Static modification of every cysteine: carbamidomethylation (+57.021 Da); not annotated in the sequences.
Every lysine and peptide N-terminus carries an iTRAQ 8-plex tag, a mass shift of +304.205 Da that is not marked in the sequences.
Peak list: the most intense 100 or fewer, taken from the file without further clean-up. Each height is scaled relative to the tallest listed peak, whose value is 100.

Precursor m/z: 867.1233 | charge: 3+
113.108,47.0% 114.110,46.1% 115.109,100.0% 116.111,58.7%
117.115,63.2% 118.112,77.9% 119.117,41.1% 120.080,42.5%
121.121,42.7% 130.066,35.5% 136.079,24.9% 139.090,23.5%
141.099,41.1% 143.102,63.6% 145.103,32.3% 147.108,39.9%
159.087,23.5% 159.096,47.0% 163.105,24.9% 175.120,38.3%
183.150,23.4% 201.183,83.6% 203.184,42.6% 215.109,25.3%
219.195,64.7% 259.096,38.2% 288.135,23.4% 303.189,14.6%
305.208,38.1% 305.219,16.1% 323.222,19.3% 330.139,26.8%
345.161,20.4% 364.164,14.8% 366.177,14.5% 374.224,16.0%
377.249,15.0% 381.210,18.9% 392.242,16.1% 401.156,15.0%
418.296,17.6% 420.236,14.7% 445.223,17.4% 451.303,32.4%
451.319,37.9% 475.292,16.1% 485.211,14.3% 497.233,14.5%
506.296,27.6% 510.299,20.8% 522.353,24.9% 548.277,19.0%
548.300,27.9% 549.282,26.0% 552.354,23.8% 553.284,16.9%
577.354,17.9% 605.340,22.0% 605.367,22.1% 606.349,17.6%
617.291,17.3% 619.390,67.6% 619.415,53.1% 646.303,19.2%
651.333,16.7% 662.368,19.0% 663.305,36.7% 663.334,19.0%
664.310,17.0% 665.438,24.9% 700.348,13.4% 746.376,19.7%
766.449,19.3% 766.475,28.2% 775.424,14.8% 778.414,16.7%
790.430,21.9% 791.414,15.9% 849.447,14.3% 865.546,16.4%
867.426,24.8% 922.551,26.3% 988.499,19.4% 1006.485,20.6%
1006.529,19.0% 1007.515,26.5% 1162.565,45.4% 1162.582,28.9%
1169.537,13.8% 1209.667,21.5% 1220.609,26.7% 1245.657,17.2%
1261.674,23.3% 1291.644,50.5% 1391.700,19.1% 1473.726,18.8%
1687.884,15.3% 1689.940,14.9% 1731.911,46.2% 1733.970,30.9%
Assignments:
tag reporter	113.108
tag reporter	114.110
tag reporter	115.109
tag reporter	116.111
tag reporter	117.115
tag reporter	118.112
tag reporter	119.117
tag reporter	121.121
b1	392.242
y1	451.319
b2	506.296
y2	522.353
a3	577.354
y8++	605.340
b3	605.367
y3	619.415
b4	662.368
y4	766.475
b5	790.430
y6	922.551
b7-H2O	988.499
b7	1006.529
b9	1220.609
b10	1291.644
b12-H2O	1473.726
Match: SNVGQTDVN(+0.98)AVTWGVFPAK (prob. 98%)
Modifications: deamidation on N9; Calculated monoisotopic mass: 2598.3903 Da; Mass error: -16.2 ppm; Intensity explained: 32%; Cleavages seen: 14 of 18; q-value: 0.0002; Protein: Methylenetetrahydrofolate reductase (Ahy_A01g003736, A0A445ETR1); Neutral mass: 2598.348 Da; Residues the ladder does not order: T6-D7, V8-N9, T12-W13, G14-V15

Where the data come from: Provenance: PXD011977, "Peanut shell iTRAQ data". The sample under study is from Arachis hypogaea. Peptides were produced with trypsin as the protease. Instrument used: TripleTOF 5600.